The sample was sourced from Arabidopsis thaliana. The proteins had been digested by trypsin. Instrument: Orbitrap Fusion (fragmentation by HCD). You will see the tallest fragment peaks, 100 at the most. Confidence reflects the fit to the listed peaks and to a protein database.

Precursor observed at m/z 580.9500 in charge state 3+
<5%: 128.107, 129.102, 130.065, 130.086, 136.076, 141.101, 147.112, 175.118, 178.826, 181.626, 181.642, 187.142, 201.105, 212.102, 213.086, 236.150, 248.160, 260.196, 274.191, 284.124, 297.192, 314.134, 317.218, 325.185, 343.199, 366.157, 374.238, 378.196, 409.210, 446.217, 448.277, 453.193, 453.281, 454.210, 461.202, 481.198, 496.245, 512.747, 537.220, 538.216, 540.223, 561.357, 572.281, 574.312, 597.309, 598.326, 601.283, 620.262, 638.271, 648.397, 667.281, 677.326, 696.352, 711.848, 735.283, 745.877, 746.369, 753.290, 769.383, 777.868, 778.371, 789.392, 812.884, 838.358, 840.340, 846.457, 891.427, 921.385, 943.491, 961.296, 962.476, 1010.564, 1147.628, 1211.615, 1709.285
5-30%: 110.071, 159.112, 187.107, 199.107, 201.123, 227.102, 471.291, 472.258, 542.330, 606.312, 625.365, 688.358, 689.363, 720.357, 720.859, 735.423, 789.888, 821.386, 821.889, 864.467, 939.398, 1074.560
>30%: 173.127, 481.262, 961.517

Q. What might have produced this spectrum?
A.
  VSDPMHGNTIM[Oxidation]APGGLK (0.99)

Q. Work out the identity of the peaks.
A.
471.291 y5
689.363 y7
625.365 y7-CH4SO
606.312 y12²⁺
720.859 y14²⁺ M+1
720.357 y14²⁺
159.112 y3²⁺
821.889 y16²⁺ M+1
542.330 y6
187.107 b2
789.888 y16-CH4SO²⁺ M+1
821.386 y16²⁺
1074.560 y11
939.398 b9
688.358 y14-CH4SO²⁺
110.071 H immonium
147.112 y1
778.371 y15²⁺ M+1
789.392 y16-CH4SO²⁺
1010.564 y11-CH4SO
212.102 internal PGG
711.848 y14-NH3²⁺
325.185 internal PGGL
921.385 b9-H2O
574.312 y12-CH4SO²⁺
777.868 y15²⁺
129.102 y1-H2O
284.124 b3-H2O
745.877 y15-CH4SO²⁺
812.884 y16-NH3²⁺
366.157 internal PMH
1211.615 y12
374.238 y4
638.271 internal PMHGNT
130.086 y1-NH3
317.218 y3
597.309 y12-H2O²⁺
838.358 b8
461.202 b9-H2O²⁺
537.220 internal PMHGN
667.281 b6
260.196 y2
236.150 y5²⁺

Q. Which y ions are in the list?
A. y1, y2, y3, y4, y5, y6, y7, y11, y12, y14, y15 and y16.

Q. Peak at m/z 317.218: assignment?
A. The signal at m/z 317.218 is annotated y3: the last 3 residues (GLK), charge 1+.

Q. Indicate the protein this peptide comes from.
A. Phospho-2-dehydro-3-deoxyheptonate aldolase 2, chloroplastic (DHS2, Q00218), residues 395 to 411 (shared; other genes: 3).

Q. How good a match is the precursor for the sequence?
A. Calculated m/z: 580.9518; error: -3.0 ppm.